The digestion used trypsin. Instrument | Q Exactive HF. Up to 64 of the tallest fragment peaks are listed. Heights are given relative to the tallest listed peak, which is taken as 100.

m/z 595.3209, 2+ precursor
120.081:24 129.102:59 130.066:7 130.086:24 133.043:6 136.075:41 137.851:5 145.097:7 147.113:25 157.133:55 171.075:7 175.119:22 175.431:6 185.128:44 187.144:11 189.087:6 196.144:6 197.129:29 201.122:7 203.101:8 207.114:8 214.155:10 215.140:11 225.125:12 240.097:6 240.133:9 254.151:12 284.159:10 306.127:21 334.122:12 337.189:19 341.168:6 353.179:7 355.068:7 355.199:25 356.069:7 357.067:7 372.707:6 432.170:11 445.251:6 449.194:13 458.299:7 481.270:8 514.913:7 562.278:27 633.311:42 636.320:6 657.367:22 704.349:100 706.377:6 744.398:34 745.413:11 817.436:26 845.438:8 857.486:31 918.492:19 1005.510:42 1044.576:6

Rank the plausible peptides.
ALSTIAALC(+57.02)NR
Estimated confidence: confident
Lower-ranked matches: none

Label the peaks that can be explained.
mz,ion
704.349,y6
157.133,a2
185.128,b2
633.311,y5
1005.510,y9
197.129,int(TI-H2O)
562.278,y4
817.436,y7
355.199,b4-H2O
175.119,y1
918.492,y8
449.194,y3
254.151,b3-H2O
215.140,int(TI)
187.144,int(TI-CO)
432.170,y3-NH3
201.122,int(LS)
171.075,int(ST-H2O)
189.087,int(ST)
133.043,immonium C(cam)

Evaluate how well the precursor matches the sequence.
The theoretical m/z is 595.3215, which gives an error of -1.0 ppm.

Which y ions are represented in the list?
y1, y3, y4, y5, y6, y7, y8 and y9.